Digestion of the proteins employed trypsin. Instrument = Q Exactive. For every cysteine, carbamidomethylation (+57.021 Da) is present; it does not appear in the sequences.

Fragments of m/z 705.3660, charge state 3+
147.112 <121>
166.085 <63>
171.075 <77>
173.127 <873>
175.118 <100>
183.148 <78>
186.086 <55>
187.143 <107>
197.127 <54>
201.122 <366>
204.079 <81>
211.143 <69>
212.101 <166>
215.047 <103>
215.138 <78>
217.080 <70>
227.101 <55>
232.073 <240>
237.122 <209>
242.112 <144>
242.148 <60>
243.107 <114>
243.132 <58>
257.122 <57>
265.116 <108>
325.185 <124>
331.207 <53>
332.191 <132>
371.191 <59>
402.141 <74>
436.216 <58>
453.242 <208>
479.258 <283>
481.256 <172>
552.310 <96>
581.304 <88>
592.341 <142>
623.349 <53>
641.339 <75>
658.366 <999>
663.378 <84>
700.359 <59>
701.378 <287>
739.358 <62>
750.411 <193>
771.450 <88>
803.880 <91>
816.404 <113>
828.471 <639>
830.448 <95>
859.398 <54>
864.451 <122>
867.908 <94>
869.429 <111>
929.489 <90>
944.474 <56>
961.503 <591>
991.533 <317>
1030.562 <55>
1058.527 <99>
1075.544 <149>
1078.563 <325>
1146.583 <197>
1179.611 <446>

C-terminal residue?
K, lysine.

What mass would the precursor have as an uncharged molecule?
2113.076 Da, from (m/z − 1.00728) × 3.

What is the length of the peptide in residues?
21 amino acid residues.

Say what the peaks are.
ion	m/z
y_1+ +K	147.112
y_4+ +GGA	332.191
y_5+ +F	479.258
y_6+ +I	592.341
y_7+ +A	663.378
y_8+ +S	750.411
y_9+ +N	864.451
y_10+ +P	961.503
y_10++	481.256
y_11+ +N	1075.544
y_12+ +A	1146.583
b_2+ +TV	201.122
b_8+	869.429
y_10-NH3+	944.474
y_11-NH3+	1058.527
a_2+	173.127
internal GGA	186.086
internal PLN	325.185
internal PLNQ	453.242
internal PLNQV	552.310
internal PLNQVA	623.349

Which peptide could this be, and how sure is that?
TVSEPLNQVANPNSAIFGGAK (confidence 99%)

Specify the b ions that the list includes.
b2 and b8.

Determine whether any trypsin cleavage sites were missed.
No.